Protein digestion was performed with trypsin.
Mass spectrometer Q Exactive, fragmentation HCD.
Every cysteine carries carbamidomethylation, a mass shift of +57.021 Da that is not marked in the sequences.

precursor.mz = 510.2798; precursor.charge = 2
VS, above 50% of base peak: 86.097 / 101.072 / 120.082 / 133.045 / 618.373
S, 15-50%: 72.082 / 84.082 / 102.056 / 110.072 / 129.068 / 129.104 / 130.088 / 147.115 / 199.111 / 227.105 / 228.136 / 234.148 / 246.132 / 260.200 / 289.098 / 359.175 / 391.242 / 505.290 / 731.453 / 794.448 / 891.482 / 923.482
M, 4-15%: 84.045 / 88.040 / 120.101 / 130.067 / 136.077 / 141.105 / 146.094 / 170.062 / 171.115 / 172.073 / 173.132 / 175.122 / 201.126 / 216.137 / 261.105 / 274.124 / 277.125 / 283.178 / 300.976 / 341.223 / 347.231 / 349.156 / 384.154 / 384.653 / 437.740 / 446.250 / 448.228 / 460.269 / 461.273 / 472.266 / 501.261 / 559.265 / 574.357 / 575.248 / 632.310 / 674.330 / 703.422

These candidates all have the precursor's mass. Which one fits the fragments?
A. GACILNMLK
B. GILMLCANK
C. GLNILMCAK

A

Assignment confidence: 99%
Fragment annotation:
| m/z | ion |
|---|---|
| 84.082 | immonium K-NH3 |
| 86.097 | immonium L/I |
| 101.072 | a2 |
| 129.068 | b2 |
| 129.104 | y1-H2O |
| 130.088 | y1-NH3 |
| 133.045 | immonium C(cam) |
| 147.115 | y1 |
| 260.200 | y2 |
| 261.105 | a3 |
| 289.098 | b3 |
| 341.223 | internal ILN |
| 391.242 | y3 |
| 437.740 | y7-NH3^2+ |
| 446.250 | y7^2+ |
| 472.266 | internal ILNM |
| 505.290 | y4 |
| 618.373 | y5 |
| 731.453 | y6 |
| 891.482 | y7 |